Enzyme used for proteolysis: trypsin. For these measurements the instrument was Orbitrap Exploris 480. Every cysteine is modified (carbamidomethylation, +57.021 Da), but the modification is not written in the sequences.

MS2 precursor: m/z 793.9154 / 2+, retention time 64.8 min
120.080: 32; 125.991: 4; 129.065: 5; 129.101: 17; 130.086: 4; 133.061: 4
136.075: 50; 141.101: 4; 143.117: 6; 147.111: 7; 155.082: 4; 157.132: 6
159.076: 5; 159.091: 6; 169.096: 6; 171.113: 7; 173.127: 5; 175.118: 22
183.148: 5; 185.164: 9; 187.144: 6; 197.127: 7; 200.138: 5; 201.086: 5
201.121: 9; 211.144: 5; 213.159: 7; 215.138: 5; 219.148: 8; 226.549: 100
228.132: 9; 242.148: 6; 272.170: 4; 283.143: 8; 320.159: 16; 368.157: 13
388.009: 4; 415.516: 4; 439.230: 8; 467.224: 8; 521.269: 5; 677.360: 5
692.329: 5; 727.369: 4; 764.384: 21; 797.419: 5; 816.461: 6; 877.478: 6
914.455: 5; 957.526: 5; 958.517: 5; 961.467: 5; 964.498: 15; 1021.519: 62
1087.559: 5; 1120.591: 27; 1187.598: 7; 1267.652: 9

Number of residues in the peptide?
Its length is 15 residues.

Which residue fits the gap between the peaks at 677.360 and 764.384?
Peak-to-peak difference 87.024; matches serine (S), residue mass 87.032.

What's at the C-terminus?
Arginine, i.e. R.

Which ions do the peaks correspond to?
120.080 -> Imm-F; 129.101 -> a2; 136.075 -> Imm-Y; 173.127 -> internal SL-28; 175.118 -> y1; 200.138 -> internal IN-28; 201.121 -> internal SL; 228.132 -> internal IN; 320.159 -> b3; 368.157 -> internal GYF; 439.230 -> a4; 467.224 -> b4; 677.360 -> y6; 692.329 -> b7-18; 764.384 -> y7; 877.478 -> y8; 964.498 -> y9; 1021.519 -> y10; 1120.591 -> y11; 1267.652 -> y12

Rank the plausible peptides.
1) VGYFVGSLSSTSINR [99%]

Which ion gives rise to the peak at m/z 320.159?
The annotation at m/z 320.159 is b3, which stands for the first 3 residues (VGY), charge 1+.

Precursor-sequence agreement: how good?
Calc. m/z 793.9123, error +3.9 ppm.

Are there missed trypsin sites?
Missed cleavages: none.